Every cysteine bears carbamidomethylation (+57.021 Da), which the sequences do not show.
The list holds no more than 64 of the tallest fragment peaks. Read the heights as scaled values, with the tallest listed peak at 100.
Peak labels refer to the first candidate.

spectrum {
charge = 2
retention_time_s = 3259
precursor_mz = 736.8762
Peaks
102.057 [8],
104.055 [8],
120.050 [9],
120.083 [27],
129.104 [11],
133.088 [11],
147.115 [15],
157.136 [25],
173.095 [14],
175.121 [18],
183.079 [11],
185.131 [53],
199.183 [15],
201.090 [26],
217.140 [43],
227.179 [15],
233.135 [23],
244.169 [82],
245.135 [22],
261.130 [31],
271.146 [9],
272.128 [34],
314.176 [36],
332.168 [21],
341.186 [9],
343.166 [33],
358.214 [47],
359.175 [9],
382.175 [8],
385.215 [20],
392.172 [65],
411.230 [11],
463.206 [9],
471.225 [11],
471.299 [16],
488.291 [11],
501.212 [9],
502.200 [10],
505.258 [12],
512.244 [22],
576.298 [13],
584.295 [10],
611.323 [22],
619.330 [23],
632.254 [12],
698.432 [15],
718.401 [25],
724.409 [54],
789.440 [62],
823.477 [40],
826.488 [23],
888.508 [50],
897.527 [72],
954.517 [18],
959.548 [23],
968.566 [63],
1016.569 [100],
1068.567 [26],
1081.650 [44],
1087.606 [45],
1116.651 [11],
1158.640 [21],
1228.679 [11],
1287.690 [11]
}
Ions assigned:
m/z 175.121: y1
m/z 611.323: y5
m/z 724.409: y6
m/z 823.477: y7
m/z 954.517: y8
m/z 1068.567: y9
m/z 201.090: b2
m/z 183.079: b2-H2O
m/z 501.212: b5-H2O
m/z 502.200: b5-NH3
m/z 632.254: b6-H2O
m/z 102.057: a1
m/z 173.095: a2
m/z 104.055: immonium M
m/z 120.083: immonium F
Top hit: EAGFNMVLVSSYR - high
Modifications: none | Elemental formula: C65H101N17O20S | Calculated monoisotopic mass: 1471.7129 Da | Mass error: +16.9 ppm | Intensity explained: 18% | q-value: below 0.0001 | Residues whose order the peaks leave open: E1-A2, G3-F4, V9-Y12
Looks chimeric with: IAEAAGAVAVMALER [z=2] - b2 185.131, b3 314.176, b4 385.215, y4 488.291, y5 619.330, y6 718.401, y7 789.440, y8 888.508, y9 959.548, y10 1016.569, y11 1087.606, y12 1158.640, y13 1287.690

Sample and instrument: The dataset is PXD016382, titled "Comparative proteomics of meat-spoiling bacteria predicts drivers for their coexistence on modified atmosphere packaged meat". The sample: material: bacterial cells; medium: meat simulation medium; time: exponential growth phase. The protease used was trypsin. Acquisition: HCD on Q Exactive HF-X.